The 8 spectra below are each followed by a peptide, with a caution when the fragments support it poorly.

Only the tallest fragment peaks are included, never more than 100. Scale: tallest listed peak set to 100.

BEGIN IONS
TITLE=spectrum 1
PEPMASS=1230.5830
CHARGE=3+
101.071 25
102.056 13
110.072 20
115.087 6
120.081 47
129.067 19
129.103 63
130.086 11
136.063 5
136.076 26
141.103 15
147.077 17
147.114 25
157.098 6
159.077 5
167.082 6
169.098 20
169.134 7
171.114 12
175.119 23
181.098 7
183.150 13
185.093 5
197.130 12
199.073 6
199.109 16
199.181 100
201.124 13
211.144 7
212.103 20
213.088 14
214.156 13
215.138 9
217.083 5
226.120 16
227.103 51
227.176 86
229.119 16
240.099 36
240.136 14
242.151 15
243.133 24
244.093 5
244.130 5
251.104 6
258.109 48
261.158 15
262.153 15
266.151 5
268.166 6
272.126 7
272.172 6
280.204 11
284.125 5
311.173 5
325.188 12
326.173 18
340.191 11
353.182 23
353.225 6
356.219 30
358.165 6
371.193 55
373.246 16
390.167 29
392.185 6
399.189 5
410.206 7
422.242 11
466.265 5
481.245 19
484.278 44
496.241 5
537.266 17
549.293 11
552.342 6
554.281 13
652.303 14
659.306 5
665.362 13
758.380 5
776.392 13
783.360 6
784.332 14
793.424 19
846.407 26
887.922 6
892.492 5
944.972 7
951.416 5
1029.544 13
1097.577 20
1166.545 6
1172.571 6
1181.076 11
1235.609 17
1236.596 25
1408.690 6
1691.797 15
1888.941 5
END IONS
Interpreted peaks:
- y1, 147.114
- y3, 422.242
- y4, 537.266
- y5, 665.362
- y6, 793.424
- y7, 892.492
- y8, 1029.544
- y11, 1408.690
- y14, 1691.797
- y14(2+), 846.407
- b2, 227.176
- b3, 356.219
- b4, 484.278
- y1-H2O, 129.103
- y1-NH3, 130.086
- y6-NH3, 776.392
- y15-H3PO4(2+), 887.922
- b4-H2O, 466.265
- a2, 199.181
- GVD internal, 272.126
- PAD internal, 284.125
- LEQ-H2O internal, 353.182
- IDE internal, 358.165
- LEQ internal, 371.193
- DYI internal, 392.185
- imm. Q, 101.071
- imm. E, 102.056
- imm. H, 110.072
- imm. F, 120.081
- imm. Y, 136.076
Call: ILEQLGVDYIDESEVLT[+79.9663]PADDTYHVQKDQFK isolated at M+1 (0.90)

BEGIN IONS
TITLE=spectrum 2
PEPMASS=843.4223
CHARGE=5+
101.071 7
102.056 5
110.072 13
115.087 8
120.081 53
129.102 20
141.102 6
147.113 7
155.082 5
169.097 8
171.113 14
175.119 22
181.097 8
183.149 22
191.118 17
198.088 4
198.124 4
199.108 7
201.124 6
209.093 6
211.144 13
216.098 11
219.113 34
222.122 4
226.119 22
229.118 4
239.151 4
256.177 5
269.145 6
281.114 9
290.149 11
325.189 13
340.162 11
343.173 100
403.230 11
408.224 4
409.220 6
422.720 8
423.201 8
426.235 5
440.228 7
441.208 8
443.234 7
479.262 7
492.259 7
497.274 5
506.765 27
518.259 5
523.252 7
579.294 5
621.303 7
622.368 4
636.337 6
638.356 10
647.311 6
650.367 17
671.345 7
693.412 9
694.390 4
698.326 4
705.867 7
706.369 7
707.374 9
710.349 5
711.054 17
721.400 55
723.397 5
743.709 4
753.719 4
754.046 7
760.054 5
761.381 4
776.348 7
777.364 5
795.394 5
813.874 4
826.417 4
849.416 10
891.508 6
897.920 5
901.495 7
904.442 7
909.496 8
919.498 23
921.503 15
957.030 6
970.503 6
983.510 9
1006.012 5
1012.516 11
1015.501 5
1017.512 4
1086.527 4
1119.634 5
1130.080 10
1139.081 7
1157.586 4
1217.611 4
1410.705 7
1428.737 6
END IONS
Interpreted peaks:
- y1, 175.119
- y2, 290.149
- y3, 403.230
- y4, 518.259
- y5, 647.311
- y6, 776.348
- y7, 904.442
- y8, 1017.512
- b3, 343.173
- b4, 440.228
- b5(2+), 269.145
- b6, 650.367
- b7, 721.400
- b9, 919.498
- y9-H3PO4, 1086.527
- y10-H3PO4, 1157.586
- y10-H3PO4(2+), 579.294
- y13-H3PO4, 1410.705
- y13-H3PO4(2+), 705.867
- y21-H3PO4(2+), 1130.080
- y27-H3PO4(2+), 1428.737
- b4-NH3, 423.201
- b9-H2O, 901.495
- b13-H2O(2+), 671.345
- a6, 622.368
- a7, 693.412
- a9, 891.508
- PLN internal, 325.189
- PQN internal, 340.162
- NTPL internal, 426.235
- TPQN internal, 441.208
- PLNTA internal, 497.274
- imm. Q, 101.071
- imm. E, 102.056
- imm. H, 110.072
- y13-H3PO4(2+)+i, 706.369
Call: RADPPIAPTPQNTPLNTAPISSHAQQPGVAS[+79.9663]IKEEDLDR isolated at M+1 (0.85) or RADPPIAPTPQNT[+79.9663]PLNTAPISSHAQQPGVASIKEEDLDR isolated at M+1 (0.10)
Too few site-determining ions to place the modification firmly.

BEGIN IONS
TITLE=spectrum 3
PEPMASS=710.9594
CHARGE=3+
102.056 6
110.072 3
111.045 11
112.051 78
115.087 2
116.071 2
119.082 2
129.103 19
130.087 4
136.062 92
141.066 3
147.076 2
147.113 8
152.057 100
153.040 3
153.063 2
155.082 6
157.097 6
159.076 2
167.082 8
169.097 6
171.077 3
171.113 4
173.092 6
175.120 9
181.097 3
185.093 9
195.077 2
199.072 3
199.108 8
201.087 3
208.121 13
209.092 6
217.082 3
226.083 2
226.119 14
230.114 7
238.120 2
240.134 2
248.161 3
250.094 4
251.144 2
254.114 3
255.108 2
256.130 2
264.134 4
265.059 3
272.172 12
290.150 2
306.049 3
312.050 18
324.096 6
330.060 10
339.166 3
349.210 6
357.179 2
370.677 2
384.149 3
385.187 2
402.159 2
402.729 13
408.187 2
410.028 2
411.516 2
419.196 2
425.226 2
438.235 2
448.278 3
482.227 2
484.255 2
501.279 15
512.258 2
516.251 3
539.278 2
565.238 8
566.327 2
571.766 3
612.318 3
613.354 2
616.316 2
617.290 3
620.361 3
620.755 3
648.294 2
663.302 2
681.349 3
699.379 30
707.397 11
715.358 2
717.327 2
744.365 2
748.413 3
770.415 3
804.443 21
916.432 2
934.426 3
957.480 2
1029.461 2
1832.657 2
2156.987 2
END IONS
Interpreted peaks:
- y1, 147.113
- y2, 248.161
- y3, 349.210
- y4, 448.278
- y6, 620.361
- y7, 707.397
- y8, 804.443
- y8(2+), 402.729
- b2, 157.097
- b3, 324.096
- y1-NH3, 130.087
- y2-NH3(2+), 116.071
- b3-H3PO4, 226.119
- a2, 129.103
Call: GVS[+79.9663]PTPS[+79.9663]ATS[+79.9663]TTPSATVTTK (0.35) or GVS[+79.9663]PTPSAT[+79.9663]S[+79.9663]TTPSATVTTK (0.30) or GVS[+79.9663]PTPS[+79.9663]AT[+79.9663]STTPSATVTTK (0.15) or another sequence or form (0.20)
Too few site-determining ions to place the modification firmly.

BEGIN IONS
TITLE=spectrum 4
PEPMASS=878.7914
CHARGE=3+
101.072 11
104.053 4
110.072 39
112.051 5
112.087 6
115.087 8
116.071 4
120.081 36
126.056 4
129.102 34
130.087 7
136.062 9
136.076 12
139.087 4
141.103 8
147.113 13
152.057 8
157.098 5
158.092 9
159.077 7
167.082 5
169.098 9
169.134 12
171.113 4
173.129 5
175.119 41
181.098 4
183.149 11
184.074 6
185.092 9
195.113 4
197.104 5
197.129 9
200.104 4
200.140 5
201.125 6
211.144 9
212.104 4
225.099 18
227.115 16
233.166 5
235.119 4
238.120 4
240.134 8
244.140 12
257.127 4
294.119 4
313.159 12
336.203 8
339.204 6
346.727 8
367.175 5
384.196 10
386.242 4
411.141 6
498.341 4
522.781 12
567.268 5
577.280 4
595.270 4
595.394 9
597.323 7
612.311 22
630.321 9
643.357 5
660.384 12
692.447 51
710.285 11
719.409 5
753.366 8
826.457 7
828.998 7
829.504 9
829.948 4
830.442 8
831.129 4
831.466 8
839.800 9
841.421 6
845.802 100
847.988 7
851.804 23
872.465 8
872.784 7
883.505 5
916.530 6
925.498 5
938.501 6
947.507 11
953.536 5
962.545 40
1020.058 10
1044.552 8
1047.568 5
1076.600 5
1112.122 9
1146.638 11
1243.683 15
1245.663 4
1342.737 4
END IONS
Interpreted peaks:
- y1, 175.119
- y5, 660.384
- y10, 1146.638
- y11, 1243.683
- y12, 1342.737
- y15(2+), 847.988
- y16(2+), 883.505
- y18(2+), 962.545
- y19(2+), 1020.058
- y20(2+), 1076.600
- y21(2+), 1112.122
- b2, 244.140
- b3, 411.141
- b5, 595.270
- b6, 710.285
- y1-NH3, 158.092
- y5-NH3, 643.357
- y18-H2O(2+), 953.536
- b2-NH3, 227.115
- b3-H3PO4, 313.159
- b4-H3PO4, 384.196
- b6-H3PO4, 612.311
- b9-H3PO4, 841.421
- b12-H3PO4(2+), 597.323
- b19-H3PO4(2+), 938.501
- a5, 567.268
- parent-H3PO4(3+), 845.802
- parent-H2O(3+), 872.465
- parent-NH3(3+), 872.784
- AP-CO internal, 141.103
- PS-CO internal, 157.098
- GT internal, 159.077
- PS-H2O internal, 167.082
- AP internal, 169.098
- PV-CO internal, 169.134
- AV internal, 171.113
- PI-CO internal, 183.149
- PS internal, 185.092
- PV internal, 197.129
- PI internal, 211.144
- PIQ internal, 339.204
- imm. Q, 101.072
- imm. R-NH3, 112.087
- imm. F, 120.081
Call: SRS[+79.9663]ALDGTAPVRVPSQTAVPIQFR isolated at M+1 (0.95)

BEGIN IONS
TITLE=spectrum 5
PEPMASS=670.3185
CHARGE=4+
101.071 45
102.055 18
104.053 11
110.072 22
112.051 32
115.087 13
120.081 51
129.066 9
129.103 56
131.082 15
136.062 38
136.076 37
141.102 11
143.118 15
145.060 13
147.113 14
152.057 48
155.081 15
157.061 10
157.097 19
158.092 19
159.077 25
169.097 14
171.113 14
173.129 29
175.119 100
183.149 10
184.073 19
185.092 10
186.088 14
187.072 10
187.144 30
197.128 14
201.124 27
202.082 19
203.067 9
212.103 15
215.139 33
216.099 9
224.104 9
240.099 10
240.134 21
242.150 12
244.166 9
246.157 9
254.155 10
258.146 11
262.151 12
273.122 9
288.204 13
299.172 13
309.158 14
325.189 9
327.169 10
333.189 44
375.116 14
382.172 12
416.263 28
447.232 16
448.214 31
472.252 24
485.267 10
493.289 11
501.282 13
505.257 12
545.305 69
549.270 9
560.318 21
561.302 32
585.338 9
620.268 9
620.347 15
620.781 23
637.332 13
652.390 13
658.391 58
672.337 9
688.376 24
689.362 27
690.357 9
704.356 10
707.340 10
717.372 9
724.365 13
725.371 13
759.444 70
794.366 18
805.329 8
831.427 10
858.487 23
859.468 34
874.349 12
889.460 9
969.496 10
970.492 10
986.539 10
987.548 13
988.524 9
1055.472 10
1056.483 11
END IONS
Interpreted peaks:
- y1, 175.119
- y2, 288.204
- y3, 416.263
- y4, 545.305
- y5, 658.391
- y6, 759.444
- y8, 987.548
- y13(2+), 724.365
- b2, 157.097
- b3, 258.146
- y1-NH3, 158.092
- y8-H2O(2+), 485.267
- y12-NH3(2+), 672.337
- b3-H2O, 240.134
- b4-H2O, 327.169
- b9-H3PO4(2+), 447.232
- a2, 129.103
- ASN internal, 273.122
- SGDD internal, 375.116
- imm. Q, 101.071
- imm. E, 102.055
Call: VGTSPRPES[+79.9663]PAASNSGDDLTIEQLR isolated at M+1 (0.50) or VGTS[+79.9663]PRPESPAASNSGDDLTIEQLR isolated at M+1 (0.40) or another sequence or form (0.10)
Too few site-determining ions to place the modification firmly.

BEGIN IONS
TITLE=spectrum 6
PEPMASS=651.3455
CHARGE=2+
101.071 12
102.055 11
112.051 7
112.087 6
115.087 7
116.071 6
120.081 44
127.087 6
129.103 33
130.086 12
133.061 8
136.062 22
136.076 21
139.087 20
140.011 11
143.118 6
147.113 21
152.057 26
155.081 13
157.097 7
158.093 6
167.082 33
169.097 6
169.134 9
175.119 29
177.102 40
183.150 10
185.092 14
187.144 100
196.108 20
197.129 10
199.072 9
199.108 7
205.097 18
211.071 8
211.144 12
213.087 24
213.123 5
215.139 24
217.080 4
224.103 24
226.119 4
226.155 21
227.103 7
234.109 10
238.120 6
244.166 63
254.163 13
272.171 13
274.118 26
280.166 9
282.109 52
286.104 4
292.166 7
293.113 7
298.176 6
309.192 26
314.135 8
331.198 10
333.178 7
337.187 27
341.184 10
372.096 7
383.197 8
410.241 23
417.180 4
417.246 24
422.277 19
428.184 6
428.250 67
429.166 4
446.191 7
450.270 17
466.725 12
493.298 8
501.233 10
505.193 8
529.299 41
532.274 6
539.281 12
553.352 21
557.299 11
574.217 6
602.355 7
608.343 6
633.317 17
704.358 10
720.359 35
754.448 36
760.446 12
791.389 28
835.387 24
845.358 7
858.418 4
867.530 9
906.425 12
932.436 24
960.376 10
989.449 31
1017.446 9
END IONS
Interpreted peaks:
- y1, 147.113
- y3, 333.178
- y5, 529.299
- y7, 754.448
- y8, 867.530
- y1-H2O, 129.103
- y1-NH3, 130.086
- b3-H3PO4, 224.103
- b4-H3PO4, 337.187
- b5-H3PO4, 450.270
- parent-H3PO4(2+), 602.355
Call: GS[+79.9663]PIIPKPVADK (0.80) or another sequence or form (0.20)

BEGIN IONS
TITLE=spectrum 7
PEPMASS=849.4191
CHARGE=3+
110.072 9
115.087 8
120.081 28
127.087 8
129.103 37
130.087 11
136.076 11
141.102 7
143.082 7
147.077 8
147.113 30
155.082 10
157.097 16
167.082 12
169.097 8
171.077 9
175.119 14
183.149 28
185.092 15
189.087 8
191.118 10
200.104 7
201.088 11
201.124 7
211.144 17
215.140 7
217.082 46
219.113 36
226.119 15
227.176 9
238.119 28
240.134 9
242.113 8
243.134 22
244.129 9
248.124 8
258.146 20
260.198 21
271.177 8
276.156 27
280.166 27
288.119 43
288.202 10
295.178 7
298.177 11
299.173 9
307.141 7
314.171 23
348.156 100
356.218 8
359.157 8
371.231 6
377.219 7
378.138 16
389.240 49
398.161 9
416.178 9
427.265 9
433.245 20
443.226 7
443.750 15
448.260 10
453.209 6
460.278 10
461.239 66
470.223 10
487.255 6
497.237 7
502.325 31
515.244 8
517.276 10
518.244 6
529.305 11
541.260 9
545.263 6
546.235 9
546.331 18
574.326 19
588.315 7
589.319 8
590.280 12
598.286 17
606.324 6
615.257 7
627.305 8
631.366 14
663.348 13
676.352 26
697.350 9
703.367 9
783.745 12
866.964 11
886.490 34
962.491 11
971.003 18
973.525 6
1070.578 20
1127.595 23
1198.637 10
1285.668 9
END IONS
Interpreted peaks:
- y1, 147.113
- y2, 260.198
- y3, 389.240
- y4, 460.278
- y5, 589.319
- y6, 676.352
- y8, 886.490
- y8(2+), 443.750
- y9, 973.525
- y10, 1070.578
- y11, 1127.595
- y12, 1198.637
- y13, 1285.668
- b2, 217.082
- b3, 288.119
- b4, 359.157
- b5, 416.178
- b6, 515.244
- y1-H2O, 129.103
- y1-NH3, 130.087
- y3-H2O, 371.231
- y18-H3PO4(2+), 866.964
- b6-H2O, 497.237
- b8-H2O, 697.350
- a2, 189.087
- a6, 487.255
- AAG internal, 200.104
- AGP internal, 226.119
- GPS internal, 242.113
- GVS internal, 244.129
- SLP-H2O internal, 280.166
- SLP internal, 298.177
- AAGV internal, 299.173
- AEL internal, 314.171
- PIS[+79.9663]PA internal, 546.235
Call: TDAAGVSLPIS[+79.9663]PASAGPSPISEAELK isolated at M+1 (0.95)

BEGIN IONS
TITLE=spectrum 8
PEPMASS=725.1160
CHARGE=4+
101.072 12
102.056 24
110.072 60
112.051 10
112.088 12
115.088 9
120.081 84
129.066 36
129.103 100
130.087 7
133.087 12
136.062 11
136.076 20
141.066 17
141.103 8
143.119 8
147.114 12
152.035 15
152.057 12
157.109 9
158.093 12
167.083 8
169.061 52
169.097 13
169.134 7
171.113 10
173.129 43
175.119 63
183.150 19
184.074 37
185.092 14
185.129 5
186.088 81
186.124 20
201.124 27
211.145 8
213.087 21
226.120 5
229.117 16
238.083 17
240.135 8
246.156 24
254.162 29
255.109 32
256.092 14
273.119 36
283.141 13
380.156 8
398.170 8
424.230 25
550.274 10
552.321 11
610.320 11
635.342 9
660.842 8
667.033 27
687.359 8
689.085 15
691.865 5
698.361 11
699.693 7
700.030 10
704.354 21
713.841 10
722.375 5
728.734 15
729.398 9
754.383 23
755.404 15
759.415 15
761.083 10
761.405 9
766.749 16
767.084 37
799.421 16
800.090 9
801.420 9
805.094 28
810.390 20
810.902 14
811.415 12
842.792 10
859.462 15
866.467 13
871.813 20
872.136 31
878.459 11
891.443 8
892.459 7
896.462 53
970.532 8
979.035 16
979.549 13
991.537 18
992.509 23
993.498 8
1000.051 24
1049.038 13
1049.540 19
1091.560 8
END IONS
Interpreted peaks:
- y1, 175.119
- y6, 698.361
- y7, 799.421
- y8, 896.462
- y18(2+), 1049.038
- y18(3+), 699.693
- y20(3+), 761.405
- b2, 186.088
- b3, 273.119
- b19(2+), 1049.540
- b19(3+), 700.030
- y1-H2O, 157.109
- y8-H2O, 878.459
- y15-H3PO4(2+), 859.462
- y18-H3PO4(2+), 1000.051
- b2-NH3, 169.061
- b3-H2O, 255.109
- b3-NH3, 256.092
- b10-H2O, 992.509
- b10-NH3, 993.498
- a2, 158.093
- imm. Q, 101.072
- imm. E, 102.056
- imm. H, 110.072
- imm. R-NH3, 112.088
Call: GQSLDNGKPLATERPRIS[+79.9663]PTGTVHER isolated at M+1 (0.70) or GQSLDN[+0.9840]GKPLATERPRIS[+79.9663]PTGTVHER (0.10) or GQSLDNGKPLAT[+79.9663]ERPRISPTGTVHER isolated at M+1 (0.05)

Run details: Sample species: Neurospora crassa. Peptides were produced with trypsin as the protease. Instrument | Q Exactive.